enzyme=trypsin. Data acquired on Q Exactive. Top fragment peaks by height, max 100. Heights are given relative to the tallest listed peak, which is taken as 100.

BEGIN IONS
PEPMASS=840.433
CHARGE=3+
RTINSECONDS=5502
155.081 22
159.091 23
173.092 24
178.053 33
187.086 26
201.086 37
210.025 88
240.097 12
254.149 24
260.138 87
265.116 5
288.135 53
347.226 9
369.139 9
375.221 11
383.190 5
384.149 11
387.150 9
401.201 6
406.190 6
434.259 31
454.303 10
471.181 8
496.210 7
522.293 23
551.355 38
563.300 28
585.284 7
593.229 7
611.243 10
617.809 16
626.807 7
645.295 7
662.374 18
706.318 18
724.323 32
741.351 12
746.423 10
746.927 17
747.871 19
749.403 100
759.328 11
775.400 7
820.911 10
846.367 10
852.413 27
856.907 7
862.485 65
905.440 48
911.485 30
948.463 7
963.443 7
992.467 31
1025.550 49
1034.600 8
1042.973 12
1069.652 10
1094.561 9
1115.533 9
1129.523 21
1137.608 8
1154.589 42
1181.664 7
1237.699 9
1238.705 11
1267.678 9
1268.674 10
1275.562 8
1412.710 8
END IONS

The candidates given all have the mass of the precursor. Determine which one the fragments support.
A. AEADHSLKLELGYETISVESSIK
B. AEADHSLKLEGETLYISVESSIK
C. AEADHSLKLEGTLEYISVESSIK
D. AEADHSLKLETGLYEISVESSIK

It is C, AEADHSLKLEGTLEYISVESSIK.

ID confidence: 99%
Peak labels: 173.092 = a(2), 201.086 = b(2), 347.226 = y(3), 369.139 = b(4)-H2O, 387.150 = b(4), 401.201 = internal-LEGT, 434.259 = y(4), 563.300 = y(5), 593.229 = b(6)-H2O, 611.243 = b(6), 617.809 = b(12)-H2O++, 626.807 = b(12)++, 662.374 = y(6), 706.318 = b(7)-H2O, 724.323 = b(7), 747.871 = b(14)++, 749.403 = y(7), 852.413 = b(8), 862.485 = y(8), 948.463 = b(9)-NH3, 1025.550 = y(9), 1094.561 = b(10), 1154.589 = y(10), 1267.678 = y(11), 1268.674 = y(11) 13C
Another precursor seems to contribute: TWEQEMYHGLIHSPGNDFIDK/3 at m/z 839.72, with 288.135 = b(2), 375.221 = y(3), 522.293 = y(4), 992.467 = y(9), 1129.523 = y(10), 1412.710 = y(13)